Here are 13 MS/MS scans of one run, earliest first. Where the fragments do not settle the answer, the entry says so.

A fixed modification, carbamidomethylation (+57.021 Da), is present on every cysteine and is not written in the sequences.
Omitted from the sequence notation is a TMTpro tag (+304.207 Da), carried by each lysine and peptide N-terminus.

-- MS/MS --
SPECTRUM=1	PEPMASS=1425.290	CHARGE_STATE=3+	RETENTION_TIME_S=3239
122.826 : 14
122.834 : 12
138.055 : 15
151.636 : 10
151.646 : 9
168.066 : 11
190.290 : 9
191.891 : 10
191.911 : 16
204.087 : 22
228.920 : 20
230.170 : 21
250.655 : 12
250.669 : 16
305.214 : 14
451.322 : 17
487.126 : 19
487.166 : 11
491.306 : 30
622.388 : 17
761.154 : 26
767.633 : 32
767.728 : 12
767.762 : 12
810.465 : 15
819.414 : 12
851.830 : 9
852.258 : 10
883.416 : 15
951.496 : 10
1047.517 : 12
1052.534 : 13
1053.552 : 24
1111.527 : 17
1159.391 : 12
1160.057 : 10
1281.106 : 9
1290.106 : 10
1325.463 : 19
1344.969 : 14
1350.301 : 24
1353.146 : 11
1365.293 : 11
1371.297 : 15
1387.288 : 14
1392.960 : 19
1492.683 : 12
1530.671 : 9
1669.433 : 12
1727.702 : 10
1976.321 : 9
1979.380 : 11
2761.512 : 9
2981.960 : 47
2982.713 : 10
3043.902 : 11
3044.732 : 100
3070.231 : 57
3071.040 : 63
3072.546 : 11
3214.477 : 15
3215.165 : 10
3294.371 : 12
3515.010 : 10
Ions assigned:
  451.322 y1 +K
  622.388 y3 +GN
  810.465 y5 +ST
  1053.552 y7 +EN
  951.496 y12^2
  1052.534 y14^2 +TT
  883.416 b6
  1111.527 b8 +LD
  1727.702 b13
  819.414 b6-CH4SO
  305.214 tag ion
Best hit: GGTM[Oxidation]TDLDEQDDES[Phospho]M[Oxidation]ETTGKDEDENSTGNK
Match confidence: 60%
Close rivals: GGTM[Oxidation]TDLDEQDDESM[Oxidation]ETT[Phospho]GKDEDENSTGNK - 15%; GGTM[Oxidation]TDLDEQDDESM[Oxidation]ET[Phospho]TGKDEDENSTGNK - 15%
The fragments leave the site open.
Observed mass: 4272.848 Da

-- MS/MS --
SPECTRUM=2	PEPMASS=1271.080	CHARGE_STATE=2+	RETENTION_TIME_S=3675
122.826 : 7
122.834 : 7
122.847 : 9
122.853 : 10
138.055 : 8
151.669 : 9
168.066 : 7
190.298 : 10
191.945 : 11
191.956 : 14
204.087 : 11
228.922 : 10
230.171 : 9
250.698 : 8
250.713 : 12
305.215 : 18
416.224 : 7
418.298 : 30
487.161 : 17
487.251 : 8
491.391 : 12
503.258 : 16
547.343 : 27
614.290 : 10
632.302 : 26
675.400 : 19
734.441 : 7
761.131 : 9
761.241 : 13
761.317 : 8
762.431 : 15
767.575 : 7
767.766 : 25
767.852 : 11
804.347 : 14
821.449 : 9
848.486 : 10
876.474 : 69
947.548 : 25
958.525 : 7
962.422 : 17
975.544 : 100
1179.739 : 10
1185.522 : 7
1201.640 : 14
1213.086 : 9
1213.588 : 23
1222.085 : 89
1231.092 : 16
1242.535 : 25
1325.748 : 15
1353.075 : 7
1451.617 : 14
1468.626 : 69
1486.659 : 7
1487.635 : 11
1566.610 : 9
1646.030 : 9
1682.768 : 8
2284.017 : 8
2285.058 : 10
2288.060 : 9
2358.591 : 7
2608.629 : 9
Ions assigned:
  416.224 y4
  503.258 y5 +S
  632.302 y6 +E
  804.347 y8 +GD
  962.422 y10 +GT
  1566.610 y16
  418.298 b1 +L
  547.343 b2 +E
  675.400 b3 +Q
  762.431 b4 +S
  876.474 b5 +N
  975.544 b6 +V
  1201.640 b8 +PE
  614.290 y6-H2O
  1185.522 y13-H3PO4
  1242.535 y14-H3PO4
  1468.626 y16-H3PO4
  958.525 b6-NH3
  734.441 a4
  848.486 a5
  947.548 a6
  1222.085 prec-H3PO4^2
  305.215 tag ion
Best hit: LEQSNVPEGPGS[Phospho]GTGDESSGPR
Match confidence: 95%
Observed mass: 2540.145 Da

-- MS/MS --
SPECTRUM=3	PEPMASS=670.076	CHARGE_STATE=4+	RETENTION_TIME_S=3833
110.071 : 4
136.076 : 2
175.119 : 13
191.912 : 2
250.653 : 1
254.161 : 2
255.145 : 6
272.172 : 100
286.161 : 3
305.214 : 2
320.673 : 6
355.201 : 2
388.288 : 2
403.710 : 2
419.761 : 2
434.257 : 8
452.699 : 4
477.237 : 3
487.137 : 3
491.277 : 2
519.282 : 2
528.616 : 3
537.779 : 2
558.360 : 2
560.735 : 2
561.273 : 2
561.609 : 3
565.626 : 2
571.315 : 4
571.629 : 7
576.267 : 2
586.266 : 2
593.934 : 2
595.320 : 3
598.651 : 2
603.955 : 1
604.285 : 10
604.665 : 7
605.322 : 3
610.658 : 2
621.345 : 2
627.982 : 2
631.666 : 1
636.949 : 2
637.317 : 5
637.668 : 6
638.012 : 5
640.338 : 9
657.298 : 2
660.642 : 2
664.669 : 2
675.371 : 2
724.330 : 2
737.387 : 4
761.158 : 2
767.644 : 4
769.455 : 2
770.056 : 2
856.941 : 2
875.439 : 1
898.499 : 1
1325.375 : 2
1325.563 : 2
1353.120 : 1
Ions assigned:
  175.119 y1 +R
  272.172 y2 +P
  769.455 y7
  898.499 y8 +E
  434.257 b1 +E
  571.315 b2 +H
  286.161 b2^2
  593.934 b9^3
  636.949 b10^3 +E
  254.161 y2-H2O
  255.145 y2-NH3
  640.338 b3-H3PO4
  320.673 b3-H3PO4^2
  737.387 b4-H3PO4
  452.699 b5-H3PO4^2
  560.735 b7-H3PO4^2
  110.071 immonium H
  305.214 tag ion
Best hit: EHS[Phospho]PS[Phospho]ESEKEVVIADPR
Match confidence: 60%
Close rivals: EHS[Phospho]PSES[Phospho]EKEVVIADPR - 40%
The fragments leave the site open.
Observed mass: 2676.275 Da

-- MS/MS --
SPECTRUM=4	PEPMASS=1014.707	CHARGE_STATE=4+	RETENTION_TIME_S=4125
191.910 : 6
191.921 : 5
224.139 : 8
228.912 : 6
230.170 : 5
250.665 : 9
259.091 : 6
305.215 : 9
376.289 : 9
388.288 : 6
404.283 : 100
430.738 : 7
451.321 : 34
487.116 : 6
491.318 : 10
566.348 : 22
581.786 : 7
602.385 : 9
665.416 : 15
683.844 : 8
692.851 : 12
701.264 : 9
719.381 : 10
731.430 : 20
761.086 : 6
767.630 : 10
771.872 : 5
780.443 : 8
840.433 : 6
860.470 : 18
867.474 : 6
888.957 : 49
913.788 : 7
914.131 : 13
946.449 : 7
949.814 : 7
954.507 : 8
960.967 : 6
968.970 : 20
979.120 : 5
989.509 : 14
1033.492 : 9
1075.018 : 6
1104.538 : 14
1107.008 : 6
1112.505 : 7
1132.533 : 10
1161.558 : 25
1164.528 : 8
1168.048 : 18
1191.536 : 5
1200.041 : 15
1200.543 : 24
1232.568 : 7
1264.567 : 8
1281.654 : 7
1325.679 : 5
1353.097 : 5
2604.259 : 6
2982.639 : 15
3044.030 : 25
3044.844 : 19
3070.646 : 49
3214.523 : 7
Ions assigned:
  451.321 y1 +K
  566.348 y2 +D
  665.416 y3 +V
  780.443 y4 +D
  867.474 y5 +S
  954.507 y6 +S
  1281.654 y9 +PTE
  719.381 y10^2 +R
  840.433 y12^2 +NQ
  888.957 y13^2 +P
  968.970 y14^2 +C
  1033.492 y15^2 +E
  1107.008 y16^2 +M[Oxidation]
  1164.528 y17^2 +D
  1200.041 y18^2 +A
  1264.567 y19^2 +E
  404.283 b1 +V
  602.385 b3 +PT
  731.430 b4 +E
  860.470 b5 +E
  989.509 b6 +E
  1104.538 b7 +D
  1161.558 b8 +G
  1075.018 y16-CH4SO^2
  1132.533 y17-CH4SO^2
  1168.048 y18-CH4SO^2
  1191.536 y18-NH3^2
  1232.568 y19-CH4SO^2
  376.289 a1
  259.091 internal EE
  701.264 internal PTEEED
  305.215 tag ion
  1200.543 y18^2+i
Best hit: VPTEEEDGSS[Phospho]LEADM[Oxidation]ECPNQRPTESSDVDK
Match confidence: 60%
Close rivals: VPTEEEDGS[Phospho]SLEADM[Oxidation]ECPNQRPTESSDVDK - 35%
The fragments leave the site open.
Observed mass: 4054.799 Da

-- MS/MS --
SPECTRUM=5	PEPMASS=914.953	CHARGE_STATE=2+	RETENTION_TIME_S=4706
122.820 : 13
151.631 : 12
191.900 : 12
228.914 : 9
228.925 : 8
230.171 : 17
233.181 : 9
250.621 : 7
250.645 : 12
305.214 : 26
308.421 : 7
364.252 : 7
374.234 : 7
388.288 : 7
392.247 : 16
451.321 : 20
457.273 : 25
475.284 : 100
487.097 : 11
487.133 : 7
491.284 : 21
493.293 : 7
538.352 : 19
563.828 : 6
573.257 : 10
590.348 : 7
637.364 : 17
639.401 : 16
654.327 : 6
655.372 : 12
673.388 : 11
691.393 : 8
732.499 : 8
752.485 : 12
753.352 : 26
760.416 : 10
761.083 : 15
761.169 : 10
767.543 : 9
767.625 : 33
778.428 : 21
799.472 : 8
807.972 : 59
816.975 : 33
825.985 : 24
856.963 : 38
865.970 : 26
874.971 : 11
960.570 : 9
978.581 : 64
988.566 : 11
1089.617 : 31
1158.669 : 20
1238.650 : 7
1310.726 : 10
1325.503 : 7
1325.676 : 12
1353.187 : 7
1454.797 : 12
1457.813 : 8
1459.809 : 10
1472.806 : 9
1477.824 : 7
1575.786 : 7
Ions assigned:
  451.321 y1 +K
  538.352 y2 +S
  639.401 y3 +T
  752.485 y4 +L
  978.581 y6 +PE
  392.247 b1 +S
  573.257 b2 +T[Phospho]
  960.570 y6-H2O
  1158.669 y8-H3PO4
  475.284 b2-H3PO4
  753.352 b4-H3PO4
  364.252 a1
  865.970 prec-H3PO4^2
  305.214 tag ion
Best hit: ST[Phospho]PT[Phospho]PELTSK
Match confidence: 95%
Observed mass: 1827.891 Da

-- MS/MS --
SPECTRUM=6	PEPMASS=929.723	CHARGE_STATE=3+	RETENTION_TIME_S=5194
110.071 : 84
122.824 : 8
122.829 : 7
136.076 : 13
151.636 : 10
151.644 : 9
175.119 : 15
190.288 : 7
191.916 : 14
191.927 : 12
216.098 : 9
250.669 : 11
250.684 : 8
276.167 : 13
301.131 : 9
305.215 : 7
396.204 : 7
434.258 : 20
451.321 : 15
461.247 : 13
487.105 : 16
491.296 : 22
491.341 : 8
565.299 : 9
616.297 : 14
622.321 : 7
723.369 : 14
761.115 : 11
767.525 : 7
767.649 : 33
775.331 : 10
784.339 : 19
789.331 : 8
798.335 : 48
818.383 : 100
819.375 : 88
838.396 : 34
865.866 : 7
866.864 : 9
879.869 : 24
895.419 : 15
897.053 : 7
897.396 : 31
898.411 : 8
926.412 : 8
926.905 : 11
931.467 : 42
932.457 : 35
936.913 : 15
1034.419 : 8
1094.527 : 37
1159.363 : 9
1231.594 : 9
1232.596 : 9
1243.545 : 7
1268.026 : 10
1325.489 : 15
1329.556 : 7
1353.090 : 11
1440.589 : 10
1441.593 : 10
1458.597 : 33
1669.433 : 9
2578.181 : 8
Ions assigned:
  175.119 y1 +R
  276.167 y2 +T
  461.247 y4 +GQ
  818.383 y7 +PME
  931.467 y8 +L
  1094.527 y9 +Y
  1231.594 y10 +H
  616.297 y10^2
  434.258 b1 +E
  565.299 b2 +M
  622.321 b3 +G
  723.369 b4 +T
  838.396 b5 +D
  895.419 b6 +G
  926.412 y16-H3PO4^2
  1329.556 b10-H3PO4
  1458.597 b11-H3PO4
  798.335 b12-H3PO4^2
  879.869 b13-H3PO4^2
  301.131 internal HY
  110.071 immonium H
  136.076 immonium Y
  305.215 tag ion
  1232.596 y10+i
Best hit: EMGTDGYS[Phospho]DSEHYLPMEGQTR
Match confidence: 60%
Close rivals: EMGTDGYSDS[Phospho]EHYLPMEGQTR - 40%
The fragments leave the site open.
Observed mass: 2786.147 Da

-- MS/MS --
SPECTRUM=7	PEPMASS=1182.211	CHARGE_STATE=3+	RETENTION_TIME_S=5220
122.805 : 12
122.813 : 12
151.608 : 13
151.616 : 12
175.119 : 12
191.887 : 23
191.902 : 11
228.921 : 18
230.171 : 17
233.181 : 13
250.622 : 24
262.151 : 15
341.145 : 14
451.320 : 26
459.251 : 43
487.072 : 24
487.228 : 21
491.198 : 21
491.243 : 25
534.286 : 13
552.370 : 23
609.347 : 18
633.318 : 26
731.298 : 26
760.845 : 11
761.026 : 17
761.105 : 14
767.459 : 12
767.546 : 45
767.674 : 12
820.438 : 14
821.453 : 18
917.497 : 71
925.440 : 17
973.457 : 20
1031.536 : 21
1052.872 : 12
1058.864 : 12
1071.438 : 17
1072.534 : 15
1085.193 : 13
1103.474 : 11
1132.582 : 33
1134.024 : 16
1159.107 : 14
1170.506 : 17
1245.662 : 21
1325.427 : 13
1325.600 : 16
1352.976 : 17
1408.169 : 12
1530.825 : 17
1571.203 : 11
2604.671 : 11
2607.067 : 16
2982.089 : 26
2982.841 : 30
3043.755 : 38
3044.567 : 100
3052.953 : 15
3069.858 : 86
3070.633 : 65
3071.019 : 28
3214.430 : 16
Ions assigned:
  175.119 y1 +R
  262.151 y2 +S
  609.347 y5 +PLH
  820.438 y7 +PN
  917.497 y8 +P
  459.251 y8^2
  1031.536 y9 +N
  1132.582 y10 +T
  1245.662 y11 +I
  731.298 b4
  1071.438 b7 +PQD
  1170.506 b8 +V
  633.318 b4-H3PO4
  973.457 b7-H3PO4
  1072.534 b8-H3PO4
  341.145 internal DPQ
Best hit: S[Phospho]GSDPQDVNEQEESEANVITNPPNPLHSR
Match confidence: 50%
Close rivals: SGS[Phospho]DPQDVNEQEESEANVITNPPNPLHSR - 40%
The fragments leave the site open.
Observed mass: 3543.611 Da

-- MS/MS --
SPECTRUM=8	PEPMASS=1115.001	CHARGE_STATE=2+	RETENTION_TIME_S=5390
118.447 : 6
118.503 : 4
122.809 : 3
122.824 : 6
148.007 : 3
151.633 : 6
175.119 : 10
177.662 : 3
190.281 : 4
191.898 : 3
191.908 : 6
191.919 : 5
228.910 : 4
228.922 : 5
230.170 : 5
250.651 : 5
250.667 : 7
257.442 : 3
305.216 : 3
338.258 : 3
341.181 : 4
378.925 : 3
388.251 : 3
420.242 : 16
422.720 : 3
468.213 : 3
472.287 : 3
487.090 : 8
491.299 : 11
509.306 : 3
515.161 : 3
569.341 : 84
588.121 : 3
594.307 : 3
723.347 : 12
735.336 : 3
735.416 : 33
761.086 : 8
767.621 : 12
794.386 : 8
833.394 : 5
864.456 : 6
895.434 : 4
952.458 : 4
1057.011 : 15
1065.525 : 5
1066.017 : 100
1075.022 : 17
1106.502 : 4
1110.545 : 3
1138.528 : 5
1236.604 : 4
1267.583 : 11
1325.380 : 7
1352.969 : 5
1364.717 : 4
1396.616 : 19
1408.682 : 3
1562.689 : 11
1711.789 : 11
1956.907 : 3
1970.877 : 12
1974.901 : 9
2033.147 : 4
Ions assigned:
  175.119 y1 +R
  472.287 y4 +PSI
  569.341 y5 +P
  833.394 y7 +PS[Phospho]
  420.242 b1 +D
  594.307 b3 +SS
  723.347 b4 +E
  794.386 b5 +A
  895.434 b6 +T
  952.458 b7 +G
  1138.528 b8 +W
  1267.583 b9 +E
  1396.616 b10 +E
  735.416 y7-H3PO4
  864.456 y8-H3PO4
  1236.604 y11-H3PO4
  1408.682 y13-H3PO4
  1711.789 y16-H3PO4
  1562.689 b12-H3PO4
  1956.907 b16-H3PO4
  1110.545 a8
  1066.017 prec-H3PO4^2
  1106.502 prec-NH3^2
  305.216 tag ion
Best hit: DSSEATGWEEPS[Phospho]PPSIR
Match confidence: 99%
Observed mass: 2227.987 Da

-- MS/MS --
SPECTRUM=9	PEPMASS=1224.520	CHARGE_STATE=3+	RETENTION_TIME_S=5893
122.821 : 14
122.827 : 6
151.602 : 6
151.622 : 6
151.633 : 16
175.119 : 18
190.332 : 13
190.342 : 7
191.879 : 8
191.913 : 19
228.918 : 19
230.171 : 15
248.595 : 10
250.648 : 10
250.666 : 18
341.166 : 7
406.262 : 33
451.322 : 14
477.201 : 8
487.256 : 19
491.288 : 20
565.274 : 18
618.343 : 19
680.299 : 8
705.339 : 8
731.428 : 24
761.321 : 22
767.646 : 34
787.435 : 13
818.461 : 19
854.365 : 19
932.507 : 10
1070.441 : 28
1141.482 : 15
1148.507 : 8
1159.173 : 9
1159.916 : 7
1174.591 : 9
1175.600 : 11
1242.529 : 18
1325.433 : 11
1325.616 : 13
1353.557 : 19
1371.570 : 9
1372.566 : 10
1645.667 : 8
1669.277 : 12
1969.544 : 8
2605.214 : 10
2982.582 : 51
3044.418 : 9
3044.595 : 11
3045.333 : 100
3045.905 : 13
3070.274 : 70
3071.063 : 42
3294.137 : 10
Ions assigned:
  175.119 y1 +R
  565.274 y4 +FNE
  680.299 y5 +D
  854.365 y7 +SS
  1070.441 y9 +SE
  1141.482 y10 +A
  1242.529 y11 +T
  1371.570 y12 +E
  406.262 b1 +T
  618.343 b3 +PD
  731.428 b4 +L
  818.461 b5 +S
  932.507 b6 +N
  1353.557 y12-H2O
  1372.566 y12+i
Best hit: TPDLSNQNS[Phospho]SDQANEEWETASESSDFNER
Match confidence: 55%
Close rivals: TPDLSNQNSS[Phospho]DQANEEWETASESSDFNER - 40%
The fragments leave the site open.
Observed mass: 3670.538 Da

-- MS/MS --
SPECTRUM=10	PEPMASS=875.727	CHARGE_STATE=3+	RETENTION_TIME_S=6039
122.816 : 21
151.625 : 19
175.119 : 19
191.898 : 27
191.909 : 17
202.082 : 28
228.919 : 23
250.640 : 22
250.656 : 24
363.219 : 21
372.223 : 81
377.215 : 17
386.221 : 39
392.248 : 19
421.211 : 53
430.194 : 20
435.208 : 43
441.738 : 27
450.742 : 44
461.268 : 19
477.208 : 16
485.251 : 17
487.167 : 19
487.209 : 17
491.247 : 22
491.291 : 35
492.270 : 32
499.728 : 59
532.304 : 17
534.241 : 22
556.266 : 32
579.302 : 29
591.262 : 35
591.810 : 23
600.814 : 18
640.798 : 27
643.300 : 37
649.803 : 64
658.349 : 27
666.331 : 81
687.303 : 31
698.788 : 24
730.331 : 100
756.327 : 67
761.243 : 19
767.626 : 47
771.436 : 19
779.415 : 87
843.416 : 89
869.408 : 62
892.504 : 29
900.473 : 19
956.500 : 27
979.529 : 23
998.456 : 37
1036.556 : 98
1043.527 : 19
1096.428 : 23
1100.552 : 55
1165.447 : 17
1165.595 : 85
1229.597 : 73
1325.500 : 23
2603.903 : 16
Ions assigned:
  175.119 y1 +R
  556.266 y4 +PHM[Oxidation]
  643.300 y5 +S
  730.331 y6 +S
  843.416 y7 +I
  956.500 y8 +I
  1043.527 y9 +S
  1100.552 y10 +G
  1229.597 y11 +E
  998.456 y18^2
  392.248 b1 +S
  687.303 b4 +S[Phospho]AG
  1096.428 b7 +S[Phospho]LE
  492.270 y4-CH4SO
  579.302 y5-CH4SO
  666.331 y6-CH4SO
  779.415 y7-CH4SO
  892.504 y8-CH4SO
  979.529 y9-CH4SO
  1036.556 y10-CH4SO
  1165.595 y11-CH4SO
  461.268 b2-H3PO4
  532.304 b3-H3PO4
  756.327 b5-H3PO4
  869.408 b6-H3PO4
  1165.447 b8-H2O
  430.194 internal ESNV
Best hit: SS[Phospho]AGS[Phospho]LESNVEGSIISSPHM[Oxidation]R
Match confidence: 95%
Observed mass: 2624.159 Da

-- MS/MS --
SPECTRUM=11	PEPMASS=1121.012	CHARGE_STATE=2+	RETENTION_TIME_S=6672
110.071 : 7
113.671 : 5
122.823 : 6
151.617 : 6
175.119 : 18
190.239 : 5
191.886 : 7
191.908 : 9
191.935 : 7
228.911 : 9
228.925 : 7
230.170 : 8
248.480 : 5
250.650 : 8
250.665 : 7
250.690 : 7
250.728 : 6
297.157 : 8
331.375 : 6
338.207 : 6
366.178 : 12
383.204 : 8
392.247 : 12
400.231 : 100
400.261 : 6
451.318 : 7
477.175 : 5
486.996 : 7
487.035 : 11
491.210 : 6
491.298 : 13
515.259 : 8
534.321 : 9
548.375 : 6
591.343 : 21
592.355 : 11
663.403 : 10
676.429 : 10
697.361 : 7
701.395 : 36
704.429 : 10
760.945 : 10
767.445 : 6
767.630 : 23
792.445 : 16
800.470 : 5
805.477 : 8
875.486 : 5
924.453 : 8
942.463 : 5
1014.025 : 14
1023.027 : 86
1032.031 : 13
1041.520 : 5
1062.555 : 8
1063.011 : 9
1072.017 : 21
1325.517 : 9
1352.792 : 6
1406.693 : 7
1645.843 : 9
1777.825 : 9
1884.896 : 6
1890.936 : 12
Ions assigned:
  175.119 y1 +R
  400.231 y3 +PQ
  515.259 y4 +D
  392.247 b1 +S
  663.403 b4 +SLA
  792.445 b5 +E
  383.204 y3-NH3
  697.361 y6-H3PO4
  942.463 y9-H3PO4
  875.486 b6-H3PO4
  1072.017 prec-H3PO4^2
Best hit: SSLAET[Phospho]LDSTGS[Phospho]LDPQR
Match confidence: 55%
Close rivals: SSLAET[Phospho]LDS[Phospho]TGSLDPQR - 30%; SSLAET[Phospho]LDST[Phospho]GSLDPQR - 10%
The fragments leave the site open.
Observed mass: 2240.009 Da

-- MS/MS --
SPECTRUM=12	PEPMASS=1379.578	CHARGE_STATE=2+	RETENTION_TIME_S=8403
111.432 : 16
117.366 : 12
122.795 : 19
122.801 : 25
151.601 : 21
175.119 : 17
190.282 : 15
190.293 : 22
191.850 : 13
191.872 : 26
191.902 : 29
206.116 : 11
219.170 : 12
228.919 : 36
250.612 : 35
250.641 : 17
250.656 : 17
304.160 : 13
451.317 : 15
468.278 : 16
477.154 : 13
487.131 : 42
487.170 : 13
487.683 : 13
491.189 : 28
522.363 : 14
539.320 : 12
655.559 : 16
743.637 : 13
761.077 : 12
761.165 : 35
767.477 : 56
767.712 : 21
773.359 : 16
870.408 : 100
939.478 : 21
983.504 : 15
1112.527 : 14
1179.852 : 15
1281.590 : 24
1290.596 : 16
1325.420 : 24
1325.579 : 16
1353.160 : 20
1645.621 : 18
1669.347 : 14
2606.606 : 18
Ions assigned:
  175.119 y1 +R
  304.160 y2 +E
  773.359 y6
  870.408 y7 +P
  983.504 y8 +L
  1112.527 y9 +E
  468.278 b1 +Y
  539.320 b2 +A
  939.478 b6
Best hit: YAGLDDT[Phospho]DS[Phospho]EDELPPGWEER
Match confidence: 90%
Observed mass: 2757.141 Da

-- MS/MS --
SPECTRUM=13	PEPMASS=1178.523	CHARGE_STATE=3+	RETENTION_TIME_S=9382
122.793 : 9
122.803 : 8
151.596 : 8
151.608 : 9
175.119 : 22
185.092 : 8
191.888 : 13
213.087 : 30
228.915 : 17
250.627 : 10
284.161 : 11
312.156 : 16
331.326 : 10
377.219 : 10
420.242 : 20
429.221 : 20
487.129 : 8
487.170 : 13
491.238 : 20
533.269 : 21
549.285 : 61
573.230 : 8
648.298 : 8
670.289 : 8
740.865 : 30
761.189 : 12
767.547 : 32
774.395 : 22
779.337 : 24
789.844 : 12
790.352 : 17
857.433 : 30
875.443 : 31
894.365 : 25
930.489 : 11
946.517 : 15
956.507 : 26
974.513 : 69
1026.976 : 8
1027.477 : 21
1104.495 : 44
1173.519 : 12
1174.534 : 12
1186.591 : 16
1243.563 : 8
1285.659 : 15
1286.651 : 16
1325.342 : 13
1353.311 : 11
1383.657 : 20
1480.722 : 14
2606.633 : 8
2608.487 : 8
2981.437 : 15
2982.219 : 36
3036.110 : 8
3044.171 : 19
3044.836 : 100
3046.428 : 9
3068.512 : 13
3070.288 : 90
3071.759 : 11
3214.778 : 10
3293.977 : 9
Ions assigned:
  175.119 y1 +R
  533.269 y4 +TQE
  648.298 y5 +D
  779.337 y6 +M
  894.365 y7 +D
  1104.495 y9 +PI
  789.844 y13^2
  420.242 b1 +D
  549.285 b2 +E
  774.395 b4 +PQ
  875.443 b5 +T
  974.513 b6 +V
  1186.591 b8 +PD
  1285.659 b9 +V
  1173.519 y10-H3PO4
  1383.657 y12-H3PO4
  1480.722 y13-H3PO4
  740.865 y13-H3PO4^2
  857.433 b5-H2O
  956.507 b6-H2O
  946.517 a6
  185.092 internal PS
  213.087 internal PD
  284.161 internal VPS
  312.156 internal VPD
  790.352 y13^2+i
Best hit: DEPQTVPDVPSFGDS[Phospho]PPLS[Phospho]PIDMDTQER
Match confidence: 80%
Close rivals: DEPQTVPDVPS[Phospho]FGDSPPLS[Phospho]PIDMDTQER - 15%
The fragments leave the site open.
Observed mass: 3532.547 Da

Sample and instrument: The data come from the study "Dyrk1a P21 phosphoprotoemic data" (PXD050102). The origin of the sample is Mus musculus. Sample details: material: whole brain; time: postnatal day 21; extract: phosphopeptide immunoaffinity enrichment. The digesting enzyme was trypsin. Data were collected with HCD fragmentation on Orbitrap Fusion.